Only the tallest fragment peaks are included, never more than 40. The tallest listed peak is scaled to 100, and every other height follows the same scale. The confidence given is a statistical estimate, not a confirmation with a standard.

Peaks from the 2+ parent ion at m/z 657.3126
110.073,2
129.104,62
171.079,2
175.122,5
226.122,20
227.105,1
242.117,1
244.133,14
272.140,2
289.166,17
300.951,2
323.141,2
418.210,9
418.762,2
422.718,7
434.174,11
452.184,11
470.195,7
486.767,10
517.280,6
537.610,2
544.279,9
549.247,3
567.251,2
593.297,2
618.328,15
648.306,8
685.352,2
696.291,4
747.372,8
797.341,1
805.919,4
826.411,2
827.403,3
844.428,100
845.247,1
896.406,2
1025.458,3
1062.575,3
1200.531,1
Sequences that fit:
  [Glu->pyro-Glu]-EDDKPETVENR [75%]
Precursor neutral mass: 1312.611 Da
Assigned peaks:
| m/z | ion |
|---|---|
| 175.122 | y1 |
| 227.105 | internal-PE |
| 244.133 | internal-DK |
| 272.140 | y2-NH3 |
| 289.166 | y2 |
| 418.210 | y3 |
| 422.718 | y7²⁺ |
| 452.184 | b4-H2O |
| 470.195 | b4 |
| 486.767 | y8²⁺ |
| 517.280 | y4 |
| 544.279 | y9²⁺ |
| 567.251 | b5 |
| 618.328 | y5 |
| 648.306 | precursor-H2O²⁺ |
| 696.291 | b6 |
| 747.372 | y6 |
| 797.341 | b7 |
| 826.411 | y7-H2O |
| 827.403 | y7-NH3 |
| 844.428 | y7 |
| 896.406 | b8 |
| 1025.458 | b9 |

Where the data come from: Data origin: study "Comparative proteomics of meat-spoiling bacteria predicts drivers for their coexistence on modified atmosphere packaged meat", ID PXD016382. The digest was prepared with trypsin. The instrument was Q Exactive HF-X, and the fragmentation method was HCD.